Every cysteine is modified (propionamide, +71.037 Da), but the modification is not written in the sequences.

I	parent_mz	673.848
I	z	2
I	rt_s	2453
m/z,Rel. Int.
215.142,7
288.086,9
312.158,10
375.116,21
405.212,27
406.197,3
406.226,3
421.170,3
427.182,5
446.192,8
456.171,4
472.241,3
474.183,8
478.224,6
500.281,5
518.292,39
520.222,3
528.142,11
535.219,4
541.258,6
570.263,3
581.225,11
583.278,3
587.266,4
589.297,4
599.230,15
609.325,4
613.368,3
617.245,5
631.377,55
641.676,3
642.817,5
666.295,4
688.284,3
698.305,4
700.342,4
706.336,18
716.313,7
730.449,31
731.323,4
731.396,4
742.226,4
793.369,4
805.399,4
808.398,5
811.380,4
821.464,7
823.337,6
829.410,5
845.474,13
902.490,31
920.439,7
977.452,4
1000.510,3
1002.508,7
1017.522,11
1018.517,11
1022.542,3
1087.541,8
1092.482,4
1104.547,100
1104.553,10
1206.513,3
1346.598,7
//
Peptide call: EISDGDVIISGNK, secure, 99%
Modified residues: none
Formula: C56H95N15O23
Calculated monoisotopic mass: 1345.6725 Da
Intensity explained: 52%
Organism: Homo sapiens
Peak assignments: y4 (405.21), y5 (518.29), y6 (631.38), y7 (730.45), y8 (845.47), y9 (902.49), y10 (1017.52), y11 (1104.55), y12++ (609.33), b6 (617.25), b7 (716.31), b8 (829.41), y5-H2O (500.28), y6-H2O (613.37), y10-NH3 (1000.51), y11-NH3 (1087.54), b3-H2O (312.16), b4-H2O (427.18), b6-H2O (599.23), b7-H2O (698.31), b8-H2O (811.38), a2 (215.14), internal DGD (288.09), internal SDGD (375.12)

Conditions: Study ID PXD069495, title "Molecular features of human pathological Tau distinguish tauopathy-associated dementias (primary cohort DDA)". Taxon: Homo sapiens. Recorded for this sample: material: cerebral cortex; clinical group: chronic traumatic encephalopathy; extract: sarkosyl-insoluble fraction. Protease: trypsin. Acquired on timsTOF Pro.